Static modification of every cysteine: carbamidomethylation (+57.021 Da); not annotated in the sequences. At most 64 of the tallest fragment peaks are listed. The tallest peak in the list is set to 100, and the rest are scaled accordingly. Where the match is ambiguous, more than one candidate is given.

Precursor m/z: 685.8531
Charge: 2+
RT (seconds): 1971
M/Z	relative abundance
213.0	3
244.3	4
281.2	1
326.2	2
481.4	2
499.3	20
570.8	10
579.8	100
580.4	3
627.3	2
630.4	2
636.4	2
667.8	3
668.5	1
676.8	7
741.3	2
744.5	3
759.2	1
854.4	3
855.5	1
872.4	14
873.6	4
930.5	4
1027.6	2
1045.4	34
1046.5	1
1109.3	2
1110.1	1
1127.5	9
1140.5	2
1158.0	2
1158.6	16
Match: VIIN[Deamidated]GENMPGTPK, probability 99%
Elemental formula: C59H99N15O20S; Calculated mass: 1369.6912 Da; Precursor mass error: +0.4 ppm; Intensity explained: 90%; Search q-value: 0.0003; Measured neutral mass: 1369.692 Da
Annotation: 213.0 -> b2, 244.3 -> y2, 499.3 -> y5, 570.8 -> y11-18(2+), 579.8 -> y11(2+), 627.3 -> b6, 630.4 -> y6, 636.4 -> y12(2+), 676.8 -> prec-18(2+), 744.5 -> y7, 854.4 -> b8-18, 872.4 -> b8, 930.5 -> y9, 1027.6 -> y10-18, 1045.4 -> y10, 1046.5 -> y10+i, 1127.5 -> b11, 1140.5 -> y11-18, 1158.6 -> y11

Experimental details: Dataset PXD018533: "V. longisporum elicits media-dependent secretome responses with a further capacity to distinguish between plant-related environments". This one is from Verticillium longisporum. Sample conditions: strain: Vl43; material: culture supernatant (exoproteome); medium: simulated xylem medium; time: 4 days in test medium after 4 days pre-culture. Protease used: trypsin. The instrument in this experiment was LTQ Orbitrap Velos; ions were fragmented by CID. Low-resolution MS/MS; allow 0.5 m/z on fragment masses.